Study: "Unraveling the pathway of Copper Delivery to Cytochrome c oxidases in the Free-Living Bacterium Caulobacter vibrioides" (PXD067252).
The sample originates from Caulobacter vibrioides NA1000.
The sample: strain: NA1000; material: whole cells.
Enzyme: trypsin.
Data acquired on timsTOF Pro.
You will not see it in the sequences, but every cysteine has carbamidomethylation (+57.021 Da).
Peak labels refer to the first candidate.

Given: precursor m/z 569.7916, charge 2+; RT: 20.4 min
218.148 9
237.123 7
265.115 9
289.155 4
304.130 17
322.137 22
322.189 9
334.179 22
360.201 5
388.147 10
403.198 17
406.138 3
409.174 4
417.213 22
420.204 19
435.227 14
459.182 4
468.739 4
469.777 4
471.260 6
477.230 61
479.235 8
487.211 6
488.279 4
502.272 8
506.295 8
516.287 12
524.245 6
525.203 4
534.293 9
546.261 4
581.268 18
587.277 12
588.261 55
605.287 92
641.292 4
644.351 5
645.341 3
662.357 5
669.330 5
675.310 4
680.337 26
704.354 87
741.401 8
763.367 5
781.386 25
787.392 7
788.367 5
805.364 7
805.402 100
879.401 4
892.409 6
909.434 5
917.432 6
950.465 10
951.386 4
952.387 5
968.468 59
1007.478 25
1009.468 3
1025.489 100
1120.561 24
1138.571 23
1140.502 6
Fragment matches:
| m/z | ion |
|---|---|
| 218.148 | y(2) +AK |
| 420.204 | y(4) +SD |
| 477.230 | y(5) +G |
| 605.287 | y(6) +Q |
| 704.354 | y(7) +V |
| 805.402 | y(8) +T |
| 968.468 | y(9) +Y |
| 1025.489 | y(10) +G |
| 334.179 | b(3) +IGY |
| 435.227 | b(4) +T |
| 534.293 | b(5) +V |
| 662.357 | b(6) +Q |
| 587.277 | y(6)-H2O |
| 588.261 | y(6)-NH3 |
| 787.392 | y(8)-H2O |
| 788.367 | y(8)-NH3 |
| 950.465 | y(9)-H2O |
| 1007.478 | y(10)-H2O |
| 417.213 | b(4)-H2O |
| 516.287 | b(5)-H2O |
| 644.351 | b(6)-H2O |
| 506.295 | a(5) |
| 1138.571 | precursor |
| 304.130 | internal GYT-H2O |
| 322.137 | internal GYT |
| 388.147 | internal QGSD |
Putative peptide: IGYTVQGSDAK
Posterior probability: 99%
Molecular formula: C49H79N13O18 | Intensity explained: 74% | Cleavages seen: 8 of 10 | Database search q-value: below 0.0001 | From protein: UDP-N-acetylmuramate--L-alanine ligase (murC, B8H086) | Organism: Caulobacter vibrioides | Observed mass: 1137.569 Da | Residues the ladder does not order: S8-D9, A10-K11
Further peaks fit a co-eluting peptide: NDQTVGSDFR, charge 2, m/z 569.76; its peaks: y(2) 322.189, b(4) 459.182, y(4) 524.245, y(5) 581.268, y(6) 680.337, y(7) 781.386